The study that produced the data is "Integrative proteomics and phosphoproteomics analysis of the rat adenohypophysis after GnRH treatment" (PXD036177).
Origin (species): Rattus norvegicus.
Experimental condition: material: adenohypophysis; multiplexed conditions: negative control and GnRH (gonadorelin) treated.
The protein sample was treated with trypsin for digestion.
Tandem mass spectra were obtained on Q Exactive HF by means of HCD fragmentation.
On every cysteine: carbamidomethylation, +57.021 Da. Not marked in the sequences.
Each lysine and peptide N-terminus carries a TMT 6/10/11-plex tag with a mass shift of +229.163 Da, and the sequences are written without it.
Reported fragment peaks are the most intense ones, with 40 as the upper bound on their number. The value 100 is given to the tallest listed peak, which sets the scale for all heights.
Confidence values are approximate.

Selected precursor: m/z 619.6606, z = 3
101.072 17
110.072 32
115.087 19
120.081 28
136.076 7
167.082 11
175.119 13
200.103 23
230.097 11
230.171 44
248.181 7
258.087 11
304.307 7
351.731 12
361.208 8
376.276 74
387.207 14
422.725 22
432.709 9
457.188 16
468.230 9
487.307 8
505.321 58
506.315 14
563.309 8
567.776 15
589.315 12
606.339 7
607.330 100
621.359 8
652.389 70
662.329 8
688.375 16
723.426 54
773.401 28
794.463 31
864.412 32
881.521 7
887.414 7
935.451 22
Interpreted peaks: y1 = 376.276; y2 = 505.321; y3 = 652.389; y4 = 723.426; y5 = 794.463; b3 = 607.330; b5 = 864.412; b6 = 935.451; y2-H2O = 487.307; b3-H2O = 589.315; int. AQ = 200.103; int. PCAQ = 457.188; immonium Q = 101.072; immonium F = 120.081; tag ion = 230.171
Suggested sequence: EFTPCAQAAFQ[Deamidated]K
Confidence: 99%
Mods: deamidation on Q11
Error: +3.0 ppm
Cleavages seen: 8 of 11
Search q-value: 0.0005
Measured neutral mass: 1855.960 Da